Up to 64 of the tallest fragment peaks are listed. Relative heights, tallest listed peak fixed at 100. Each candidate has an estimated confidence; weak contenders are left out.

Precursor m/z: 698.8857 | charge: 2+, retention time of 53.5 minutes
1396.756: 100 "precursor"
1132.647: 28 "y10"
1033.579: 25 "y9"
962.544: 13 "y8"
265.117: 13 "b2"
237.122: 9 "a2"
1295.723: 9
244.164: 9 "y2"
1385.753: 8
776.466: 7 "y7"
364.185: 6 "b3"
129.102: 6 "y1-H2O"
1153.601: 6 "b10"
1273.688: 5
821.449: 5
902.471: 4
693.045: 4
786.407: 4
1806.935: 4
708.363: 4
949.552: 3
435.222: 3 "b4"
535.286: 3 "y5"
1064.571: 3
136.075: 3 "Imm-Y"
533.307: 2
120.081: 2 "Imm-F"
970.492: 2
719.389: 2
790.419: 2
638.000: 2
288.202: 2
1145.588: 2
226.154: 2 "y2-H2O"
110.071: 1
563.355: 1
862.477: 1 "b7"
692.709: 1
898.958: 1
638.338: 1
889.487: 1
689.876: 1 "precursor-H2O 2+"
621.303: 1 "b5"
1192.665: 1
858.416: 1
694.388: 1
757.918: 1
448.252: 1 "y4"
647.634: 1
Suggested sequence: TYVAWKISGFPK
Match confidence: secure
Other contenders: none close
PTMs: none
Molecular formula: C69H101N15O16
Theoretical neutral mass: 1395.7551 Da
Mass error: +1.3 ppm
Explained intensity: 76%
Bonds covered: 7 of 11
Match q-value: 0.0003
Observed mass: 1395.757 Da
Residues the ladder does not order: T1-Y2, K6-I7, G9-F10, P11-K12

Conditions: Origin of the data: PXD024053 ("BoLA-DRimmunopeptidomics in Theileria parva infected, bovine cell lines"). The sample was sourced from Bos taurus. No protease step here; the peptides were measured undigested.